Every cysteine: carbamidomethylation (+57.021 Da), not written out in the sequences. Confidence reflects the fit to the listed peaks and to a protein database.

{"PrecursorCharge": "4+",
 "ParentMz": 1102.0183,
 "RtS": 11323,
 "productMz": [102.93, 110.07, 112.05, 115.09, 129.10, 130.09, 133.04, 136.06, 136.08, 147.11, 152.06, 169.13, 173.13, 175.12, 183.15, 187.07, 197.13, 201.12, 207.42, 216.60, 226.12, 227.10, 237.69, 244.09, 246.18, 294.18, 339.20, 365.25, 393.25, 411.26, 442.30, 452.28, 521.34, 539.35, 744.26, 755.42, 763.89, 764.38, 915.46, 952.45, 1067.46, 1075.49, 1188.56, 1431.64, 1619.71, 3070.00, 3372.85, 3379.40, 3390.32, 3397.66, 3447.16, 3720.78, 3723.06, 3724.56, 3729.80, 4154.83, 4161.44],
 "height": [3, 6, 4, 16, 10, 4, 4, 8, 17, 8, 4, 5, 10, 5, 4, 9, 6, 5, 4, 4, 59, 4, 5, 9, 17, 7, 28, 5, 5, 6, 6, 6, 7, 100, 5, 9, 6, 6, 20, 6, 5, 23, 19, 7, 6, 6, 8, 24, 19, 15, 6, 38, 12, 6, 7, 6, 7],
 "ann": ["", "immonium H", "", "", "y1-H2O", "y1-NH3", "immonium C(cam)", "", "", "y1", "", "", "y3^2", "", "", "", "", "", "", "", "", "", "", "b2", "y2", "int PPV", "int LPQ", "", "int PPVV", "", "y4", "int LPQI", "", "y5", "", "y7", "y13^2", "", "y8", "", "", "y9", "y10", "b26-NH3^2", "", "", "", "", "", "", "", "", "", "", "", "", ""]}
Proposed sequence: QDMGEEAEEEPQKVN(deam)GEVSHVDIDVLPQIICCSEPPVVK
Match probability: 70%
Other possibilities: QDMGEEAEEEPQ(deam)KVNGEVSHVDIDVLPQIICCSEPPVVK - 10%; QDMGEEAEEEPQKVNGEVSHVDIDVLPQ(deam)IICCSEPPVVK - 5%
Measured neutral mass: 4404.044 Da

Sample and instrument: Sample origin: Homo sapiens. Experimental condition: strain: HUVEC (primary human umbilical vein endothelial cells); material: endothelial cells; treatment: interleukin 1-beta; extract: nuclear protein fraction; method: label-free DDA, Q Exactive. Protein cleavage by trypsin. The technique used to fragment the peptides was HCD.